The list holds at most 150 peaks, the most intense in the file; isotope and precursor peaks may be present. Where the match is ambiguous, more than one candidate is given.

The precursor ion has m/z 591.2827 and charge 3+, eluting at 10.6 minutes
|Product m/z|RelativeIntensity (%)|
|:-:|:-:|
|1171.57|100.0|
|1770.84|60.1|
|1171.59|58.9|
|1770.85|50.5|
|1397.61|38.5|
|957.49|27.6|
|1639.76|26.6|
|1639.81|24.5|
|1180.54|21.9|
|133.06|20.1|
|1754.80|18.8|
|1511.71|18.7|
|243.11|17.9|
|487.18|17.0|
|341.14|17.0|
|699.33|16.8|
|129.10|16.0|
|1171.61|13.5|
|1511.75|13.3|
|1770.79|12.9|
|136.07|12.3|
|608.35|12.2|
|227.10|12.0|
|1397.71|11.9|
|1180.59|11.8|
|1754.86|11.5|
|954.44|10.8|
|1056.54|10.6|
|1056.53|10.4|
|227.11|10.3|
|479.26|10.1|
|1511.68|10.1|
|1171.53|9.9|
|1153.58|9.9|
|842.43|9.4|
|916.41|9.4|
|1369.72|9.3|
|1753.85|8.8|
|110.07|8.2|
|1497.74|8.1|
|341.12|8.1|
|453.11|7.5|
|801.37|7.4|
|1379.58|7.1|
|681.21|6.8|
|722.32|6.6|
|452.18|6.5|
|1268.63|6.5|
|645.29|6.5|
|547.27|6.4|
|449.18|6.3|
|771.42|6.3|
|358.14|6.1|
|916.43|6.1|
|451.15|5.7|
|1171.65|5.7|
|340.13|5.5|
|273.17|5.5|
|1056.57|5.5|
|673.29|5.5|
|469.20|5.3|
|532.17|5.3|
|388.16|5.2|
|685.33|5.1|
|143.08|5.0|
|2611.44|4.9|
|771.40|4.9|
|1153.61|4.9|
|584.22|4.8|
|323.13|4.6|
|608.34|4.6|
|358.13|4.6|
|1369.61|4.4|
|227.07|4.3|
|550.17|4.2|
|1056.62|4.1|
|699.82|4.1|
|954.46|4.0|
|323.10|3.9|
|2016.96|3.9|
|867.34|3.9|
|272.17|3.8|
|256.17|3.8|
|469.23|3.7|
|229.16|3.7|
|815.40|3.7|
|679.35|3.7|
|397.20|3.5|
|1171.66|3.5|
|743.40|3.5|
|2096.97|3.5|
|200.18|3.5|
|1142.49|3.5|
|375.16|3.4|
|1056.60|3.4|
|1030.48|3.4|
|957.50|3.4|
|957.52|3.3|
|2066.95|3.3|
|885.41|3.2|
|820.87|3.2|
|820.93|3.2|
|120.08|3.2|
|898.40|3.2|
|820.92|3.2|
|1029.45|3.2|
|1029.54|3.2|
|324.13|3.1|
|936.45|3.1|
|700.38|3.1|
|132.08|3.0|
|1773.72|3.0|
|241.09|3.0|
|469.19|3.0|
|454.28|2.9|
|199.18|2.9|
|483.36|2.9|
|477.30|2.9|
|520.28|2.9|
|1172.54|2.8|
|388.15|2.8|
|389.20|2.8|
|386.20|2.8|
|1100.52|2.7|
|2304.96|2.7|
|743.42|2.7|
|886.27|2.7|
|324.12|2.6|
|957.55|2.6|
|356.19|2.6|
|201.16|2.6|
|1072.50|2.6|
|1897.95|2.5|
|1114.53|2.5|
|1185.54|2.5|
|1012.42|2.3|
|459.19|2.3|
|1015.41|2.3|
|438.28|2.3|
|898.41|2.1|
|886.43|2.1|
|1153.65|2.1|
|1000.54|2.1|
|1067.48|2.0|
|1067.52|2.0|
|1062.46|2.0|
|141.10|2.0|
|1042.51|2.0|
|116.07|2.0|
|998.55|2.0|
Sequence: AALKSHYADVDPENQN (prob. 99%)
Mods: none | Monoisotopic mass: 1770.8173 Da | Precursor error: +5.1 ppm | Share of listed intensity explained: 34% | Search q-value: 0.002 | Source protein: Sodium-coupled neutral amino acid symporter 2 (SLC38A2, Q96QD8) | Protein's organism: Homo sapiens
Matched peaks: 1171.57: b11 | 957.49: b9 | 1639.76: b15 | 133.06: y1 | 1511.71: b14 | 243.11: y2-H2O | 487.18: y4-NH3 | 341.14: internal-PEN | 699.33: b13²⁺ | 136.07: immonium Y | 608.35: b6 | 1397.71: b13 | 1056.54: b10 | 479.26: b9²⁺ | 1153.58: b11-H2O | 842.43: b8 | 110.07: immonium H | 1268.63: b12 | 771.42: b7 | 358.14: y3-NH3 | 469.20: internal-PENQ | 388.16: internal-SHY | 143.08: b2 | 584.22: y5-NH3 | 323.13: internal-PEN-H2O | 256.17: b3 | 815.40: y14²⁺ | 375.16: y3 | 454.28: b5-NH3 | 520.28: b10-NH3²⁺ | 386.20: b7²⁺ | 743.42: a7

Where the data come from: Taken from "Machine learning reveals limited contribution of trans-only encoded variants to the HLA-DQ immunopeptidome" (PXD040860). The sample was sourced from Homo sapiens. The sample: run type: fraction series; strain: IHW09031; material: HLA-homozygous B lymphoblastoid cells; medium: RPMI with 15% fetal bovine serum and sodium pyruvate; extract: HLA-DQ-bound peptides (SPVL3 antibody affinity eluate); fraction: RP-HPLC fraction 17. The experiment did not involve protease digestion of the sample. The instrument in this experiment was TripleTOF 5600.